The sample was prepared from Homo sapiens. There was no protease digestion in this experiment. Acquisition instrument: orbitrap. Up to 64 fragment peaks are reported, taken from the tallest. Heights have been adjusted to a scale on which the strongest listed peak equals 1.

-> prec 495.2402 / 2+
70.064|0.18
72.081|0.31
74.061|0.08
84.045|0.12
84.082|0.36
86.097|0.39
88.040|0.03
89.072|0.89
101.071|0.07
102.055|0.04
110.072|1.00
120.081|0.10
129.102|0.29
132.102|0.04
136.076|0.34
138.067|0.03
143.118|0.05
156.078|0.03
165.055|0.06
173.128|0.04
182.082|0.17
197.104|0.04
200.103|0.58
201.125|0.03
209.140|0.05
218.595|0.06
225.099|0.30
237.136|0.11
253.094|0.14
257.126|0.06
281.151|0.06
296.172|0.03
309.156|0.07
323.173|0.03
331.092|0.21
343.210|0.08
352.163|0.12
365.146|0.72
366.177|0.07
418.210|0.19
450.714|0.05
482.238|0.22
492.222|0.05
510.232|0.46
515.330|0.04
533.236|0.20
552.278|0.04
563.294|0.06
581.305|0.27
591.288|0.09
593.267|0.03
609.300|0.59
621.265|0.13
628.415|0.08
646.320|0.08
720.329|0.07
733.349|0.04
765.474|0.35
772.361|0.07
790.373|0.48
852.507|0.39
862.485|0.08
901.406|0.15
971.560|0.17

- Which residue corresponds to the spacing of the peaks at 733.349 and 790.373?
  A residue mass of 57.021, that of glycine (G), matches the observed gap of 57.024.

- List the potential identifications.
  - AQGSIDHVY | 99%

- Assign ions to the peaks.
    182.082 y1 +Y
  281.151 y2 +V
  418.210 y3 +H
  533.236 y4 +D
  646.320 y5 +I
  733.349 y6 +S
  790.373 y7 +G
  200.103 b2 +AQ
  257.126 b3 +G
  772.361 y7-H2O
  901.406 y8-NH3
  450.714 y8-H2O^2
  352.163 internal-DHV
  366.177 internal-IDH
  72.081 imm V
  84.045 imm Q-NH3
  86.097 imm L/I
  88.040 imm D
  101.071 imm Q
  110.072 imm H
  136.076 imm Y

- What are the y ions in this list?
  y1, y2, y3, y4, y5, y6 and y7.

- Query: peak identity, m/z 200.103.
  m/z 200.103: b2, the first 2 residues (AQ), charge 1+.

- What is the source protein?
  Ankyrin repeat domain-containing protein 20A1 (ANKRD20A1, Q5TYW2), residues 14 to 22 (not unique: other genes encoding it, 3).

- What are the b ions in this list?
  b2 and b3.